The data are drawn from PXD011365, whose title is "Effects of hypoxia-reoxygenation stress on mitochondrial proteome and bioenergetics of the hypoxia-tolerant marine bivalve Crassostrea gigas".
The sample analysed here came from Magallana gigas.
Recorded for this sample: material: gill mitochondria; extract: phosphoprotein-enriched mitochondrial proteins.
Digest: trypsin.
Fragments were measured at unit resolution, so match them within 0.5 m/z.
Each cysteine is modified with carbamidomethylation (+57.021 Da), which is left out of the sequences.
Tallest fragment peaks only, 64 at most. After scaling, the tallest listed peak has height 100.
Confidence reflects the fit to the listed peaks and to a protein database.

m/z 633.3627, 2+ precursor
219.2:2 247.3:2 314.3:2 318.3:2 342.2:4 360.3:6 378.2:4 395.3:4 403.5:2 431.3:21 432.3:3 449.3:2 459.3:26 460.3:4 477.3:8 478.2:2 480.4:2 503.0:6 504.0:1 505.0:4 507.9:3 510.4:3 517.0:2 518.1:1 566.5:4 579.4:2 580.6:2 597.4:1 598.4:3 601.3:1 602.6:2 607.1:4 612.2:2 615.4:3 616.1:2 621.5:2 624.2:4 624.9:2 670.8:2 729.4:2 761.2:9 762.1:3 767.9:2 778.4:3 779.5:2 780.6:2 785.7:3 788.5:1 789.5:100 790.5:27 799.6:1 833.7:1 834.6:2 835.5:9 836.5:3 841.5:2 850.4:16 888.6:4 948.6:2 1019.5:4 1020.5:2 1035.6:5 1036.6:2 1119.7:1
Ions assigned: 480.4 -> y4 | 579.4 -> y5 +V | 789.5 -> y7 +PI | 395.3 -> y7++ | 888.6 -> y8 +V | 1035.6 -> y9 +F | 378.2 -> b3 +ETF | 477.3 -> b4 +V | 360.3 -> b3-H2O | 459.3 -> b4-H2O | 449.3 -> a4 | 460.3 -> b4-H2O isotope | 478.2 -> b4 isotope | 790.5 -> y7 isotope | 1036.6 -> y9 isotope
Candidates, best first:
* ETFVPIVYAVK [firm]
Mods: none
Formula: C62H96N12O16
Calculated monoisotopic mass: 1264.7067 Da
Bonds covered: 5 of 10
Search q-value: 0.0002
Measured neutral mass: 1264.711 Da
Stretches of unproven order: E1-T2, P5-I6, Y8-K11